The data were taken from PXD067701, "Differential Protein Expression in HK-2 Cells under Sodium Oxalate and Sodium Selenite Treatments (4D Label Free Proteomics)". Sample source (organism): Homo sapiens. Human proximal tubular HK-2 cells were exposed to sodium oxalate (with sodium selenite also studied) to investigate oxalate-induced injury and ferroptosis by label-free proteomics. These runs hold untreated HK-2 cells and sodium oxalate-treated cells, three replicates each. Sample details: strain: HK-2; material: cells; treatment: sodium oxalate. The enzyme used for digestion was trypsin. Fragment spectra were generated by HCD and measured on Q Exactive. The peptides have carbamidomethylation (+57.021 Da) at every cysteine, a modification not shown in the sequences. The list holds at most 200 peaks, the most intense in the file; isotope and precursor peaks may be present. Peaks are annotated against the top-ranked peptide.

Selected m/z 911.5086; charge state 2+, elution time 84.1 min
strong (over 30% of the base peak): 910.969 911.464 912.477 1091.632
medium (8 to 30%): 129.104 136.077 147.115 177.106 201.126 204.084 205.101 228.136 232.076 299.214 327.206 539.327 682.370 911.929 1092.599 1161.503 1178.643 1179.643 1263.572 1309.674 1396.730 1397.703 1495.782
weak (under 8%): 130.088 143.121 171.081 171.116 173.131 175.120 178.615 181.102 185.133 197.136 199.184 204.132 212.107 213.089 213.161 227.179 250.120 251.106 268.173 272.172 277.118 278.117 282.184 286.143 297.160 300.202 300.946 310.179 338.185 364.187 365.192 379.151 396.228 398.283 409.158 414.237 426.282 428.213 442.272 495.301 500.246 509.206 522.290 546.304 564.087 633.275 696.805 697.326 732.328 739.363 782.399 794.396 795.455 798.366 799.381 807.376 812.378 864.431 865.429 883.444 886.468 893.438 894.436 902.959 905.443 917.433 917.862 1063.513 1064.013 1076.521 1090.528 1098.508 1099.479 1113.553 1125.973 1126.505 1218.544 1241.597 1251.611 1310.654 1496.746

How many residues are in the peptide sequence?
The peptide is 18 residues long.

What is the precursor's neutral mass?
1821.003 Da; that is (m/z − 1.00728) times 2.

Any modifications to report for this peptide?
No, none.

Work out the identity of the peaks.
{"147.12": "y1 +K", "310.18": "y2 +Y", "682.37": "y6", "795.46": "y7 +L", "1091.63": "y10 +PAQ", "546.30": "y10 2+", "1178.64": "y11 +S", "1309.67": "y12 +M", "1396.73": "y13 +S", "1495.78": "y14 +V", "228.14": "b3 +AGV", "327.21": "b4 +V", "129.10": "y1-H2O", "130.09": "y1-NH3", "495.30": "b6-H2O", "136.08": "immonium Y", "1179.64": "y11 iso1"}

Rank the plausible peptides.
1. AGVVVSMSPAQLGTTIYK 99%

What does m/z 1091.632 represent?
m/z 1091.632 represents y10, namely the last 10 residues (PAQLGTTIYK), charge 1+.

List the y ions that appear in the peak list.
y1, y2, y6, y7, y10, y11, y12, y13 and y14.

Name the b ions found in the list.
b3 and b4.

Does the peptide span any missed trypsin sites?
No site was missed.